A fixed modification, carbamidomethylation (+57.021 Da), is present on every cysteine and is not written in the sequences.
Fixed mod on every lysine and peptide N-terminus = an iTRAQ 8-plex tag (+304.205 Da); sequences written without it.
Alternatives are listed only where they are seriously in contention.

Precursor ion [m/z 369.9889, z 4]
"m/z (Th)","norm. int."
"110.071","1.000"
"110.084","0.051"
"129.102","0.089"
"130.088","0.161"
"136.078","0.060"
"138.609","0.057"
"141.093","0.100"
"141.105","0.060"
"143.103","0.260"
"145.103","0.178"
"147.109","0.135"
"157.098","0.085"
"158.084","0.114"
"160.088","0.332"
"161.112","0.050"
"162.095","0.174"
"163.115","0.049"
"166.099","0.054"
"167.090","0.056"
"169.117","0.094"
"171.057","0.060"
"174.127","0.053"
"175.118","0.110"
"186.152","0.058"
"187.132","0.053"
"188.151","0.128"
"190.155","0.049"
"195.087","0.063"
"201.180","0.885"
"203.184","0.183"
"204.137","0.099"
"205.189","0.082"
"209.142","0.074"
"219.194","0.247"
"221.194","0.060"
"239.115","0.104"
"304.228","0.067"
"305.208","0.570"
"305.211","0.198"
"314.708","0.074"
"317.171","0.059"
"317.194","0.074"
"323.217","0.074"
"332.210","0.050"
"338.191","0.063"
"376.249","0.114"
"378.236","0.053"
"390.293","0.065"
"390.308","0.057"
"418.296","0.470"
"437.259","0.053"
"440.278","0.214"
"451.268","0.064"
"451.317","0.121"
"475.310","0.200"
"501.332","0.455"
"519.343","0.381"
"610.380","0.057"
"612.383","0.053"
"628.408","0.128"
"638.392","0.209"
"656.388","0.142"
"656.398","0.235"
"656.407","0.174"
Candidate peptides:
  LTHVLTGK (prob. 98%)
Modifications: only the fixed ones; Chemical formula: C53[13C]14H117N17[15N]2O17; Theoretical neutral mass: 1475.9285 Da; Intensity explained: 33%; Backbone bonds with an ion: 5 of 7; From protein: Stromal cell-derived factor 2-like protein 1 (Sdf2l1, Q9ESP1); Taxon: Mus musculus; Stretches of unproven order: L5-G7
Identified fragments:
110.071,Imm-H
305.211,cleaved tag
378.236,b4(2+)
418.296,b1
451.268,THVL internal
451.317,y1
501.332,b2-H2O
519.343,b2
628.408,a3
638.392,b3-H2O
656.407,b3

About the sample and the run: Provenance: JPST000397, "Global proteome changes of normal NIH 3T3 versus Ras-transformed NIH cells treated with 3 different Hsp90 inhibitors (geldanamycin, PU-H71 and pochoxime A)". Organism of origin: Mus musculus. The sample: material: cultured fibroblast cells; time: 24 h treatment; medium: DMEM with 10% fetal bovine serum; mixed in run: normal NIH-3T3 and Ras-transformed NIH-3T3 cells treated with vehicle (DMSO), geldanamycin, PU-H71 or pochoxime A. Protein digestion was performed with trypsin. The peptides were measured on TripleTOF 5600.